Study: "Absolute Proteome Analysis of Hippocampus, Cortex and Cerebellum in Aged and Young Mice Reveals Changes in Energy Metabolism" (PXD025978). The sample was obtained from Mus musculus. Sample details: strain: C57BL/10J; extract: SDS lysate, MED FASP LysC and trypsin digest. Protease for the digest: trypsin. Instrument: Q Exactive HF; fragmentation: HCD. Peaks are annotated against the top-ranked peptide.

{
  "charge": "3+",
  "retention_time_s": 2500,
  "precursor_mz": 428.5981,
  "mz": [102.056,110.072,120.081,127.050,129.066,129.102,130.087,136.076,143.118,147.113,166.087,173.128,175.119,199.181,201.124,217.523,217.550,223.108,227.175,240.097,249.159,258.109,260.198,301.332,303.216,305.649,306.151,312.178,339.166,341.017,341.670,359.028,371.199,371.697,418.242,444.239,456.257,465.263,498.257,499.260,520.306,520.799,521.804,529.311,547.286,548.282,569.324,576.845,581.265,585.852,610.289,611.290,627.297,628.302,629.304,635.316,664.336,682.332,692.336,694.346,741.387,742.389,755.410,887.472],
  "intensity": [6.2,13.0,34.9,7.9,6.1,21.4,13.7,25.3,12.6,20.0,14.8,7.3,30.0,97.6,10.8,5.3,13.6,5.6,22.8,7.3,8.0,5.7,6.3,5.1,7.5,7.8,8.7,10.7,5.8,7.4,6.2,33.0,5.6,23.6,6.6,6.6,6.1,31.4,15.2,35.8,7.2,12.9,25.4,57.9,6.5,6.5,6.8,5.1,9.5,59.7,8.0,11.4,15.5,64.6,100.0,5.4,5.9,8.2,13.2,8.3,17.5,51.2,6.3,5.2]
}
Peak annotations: y1 at 147.113, y2 at 303.216, y3 at 418.242, y4 at 547.286, y8++ at 529.311, y9++ at 585.852, b2 at 227.175, y1-H2O at 129.102, y1-NH3 at 130.087, y8-H2O++ at 520.306, y8-NH3++ at 520.799, y9-H2O++ at 576.845, a2 at 199.181, imm E at 102.056
Plausible peptides: {"LLQRLLEDRK": 0.99}
Modifications: none
Molecular formula: C56H102N18O16
Intensity explained: 30%
Cleavages seen: 6 of 9
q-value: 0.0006
Source protein: Dystonin (Dst, Q91ZU6)
Probably mixed in: YLRDSGF (2+), giving y1 at 166.087, y2 at 223.108, b4 at 548.282, y5 at 581.265, b5 at 635.316, b6 at 692.336